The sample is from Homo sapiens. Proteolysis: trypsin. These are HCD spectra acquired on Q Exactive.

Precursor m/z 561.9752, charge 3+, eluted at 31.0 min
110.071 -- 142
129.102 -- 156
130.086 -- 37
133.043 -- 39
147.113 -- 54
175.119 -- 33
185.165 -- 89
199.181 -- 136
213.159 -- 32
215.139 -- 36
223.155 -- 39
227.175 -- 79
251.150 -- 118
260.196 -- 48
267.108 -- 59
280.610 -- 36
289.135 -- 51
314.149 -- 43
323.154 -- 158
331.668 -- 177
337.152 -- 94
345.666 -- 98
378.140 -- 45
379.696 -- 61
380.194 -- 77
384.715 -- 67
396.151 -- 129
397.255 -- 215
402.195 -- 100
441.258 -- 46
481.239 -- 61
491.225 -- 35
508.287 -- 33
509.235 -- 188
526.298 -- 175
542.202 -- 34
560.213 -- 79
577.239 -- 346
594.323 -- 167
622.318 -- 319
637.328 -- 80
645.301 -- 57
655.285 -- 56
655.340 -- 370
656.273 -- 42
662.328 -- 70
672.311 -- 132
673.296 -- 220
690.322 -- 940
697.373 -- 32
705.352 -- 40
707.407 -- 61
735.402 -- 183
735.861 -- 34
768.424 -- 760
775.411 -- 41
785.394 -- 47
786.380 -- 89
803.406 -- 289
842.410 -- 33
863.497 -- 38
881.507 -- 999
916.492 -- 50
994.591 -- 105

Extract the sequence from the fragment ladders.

Precursor m/z 561.9752, charge 3+, neutral mass 1682.904 Da.

Start at 19.018 (water plus a proton) and follow the y series from the C-terminus:
y1 147.113: +128.095 = K
y2 260.196: +113.083 = L/I
y3 397.255: +137.059 = H
y4 526.298: +129.043 = E
y5 655.340: +129.042 = E
y6 768.424: +113.084 = L/I
y7 881.507: +113.083 = L/I
y8 994.591: +113.084 = L/I
MH+ - last y ion: 689.32 = residues not identified by this step

We read the b series from the N-terminus, starting from a proton (1.007):
b2 289.135: +288.128 = a gap, perhaps C(+57.02) + K
b? 577.239: +288.104 = a gap, perhaps C(+57.02) + Q
b? 690.322: +113.083 = L/I
b? 803.406: +113.084 = L/I
b? 916.492: +113.086 = L/I

Result: (288.128 Da)(288.104 Da)LLLLEEHLK, incomplete where a mass is shown. L is written for L/I.

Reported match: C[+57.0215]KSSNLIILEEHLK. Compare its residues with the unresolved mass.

- C[+57.0215]K: calculated 288.126, observed 288.128
- SSN: calculated 288.107, observed 288.104
The peptide's calculated mass is 1682.903 Da.

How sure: 99%
Peak assignments: H immonium 110.071; y1-H2O 129.102; y1-NH3 130.086; a1 133.043; y1 147.113; int. LI-CO 199.181; int. HL-CO 223.155; int. LI 227.175; int. HL 251.150; y2 260.196; int. EH 267.108; b5-NH3++ 280.610; b2 289.135; b6-NH3++ 337.152; b6++ 345.666; int. EEH-H2O 378.140; int. EHL 380.194; y6++ 384.715; int. EEH 396.151; y3 397.255; int. SSNL 402.195; y7++ 441.258; y4-H2O 508.287; int. LEEH 509.235; y4 526.298; b5-NH3 560.213; b5 577.239; y5-H2O 637.328; y5 655.340; a6 662.328; b6-H2O 672.311; b6-NH3 673.296; b6 690.322; y6 768.424; a7 775.411; b7-H2O 785.394; b7-NH3 786.380; b7 803.406; y7-H2O 863.497; y7 881.507; b8 916.492; y8 994.591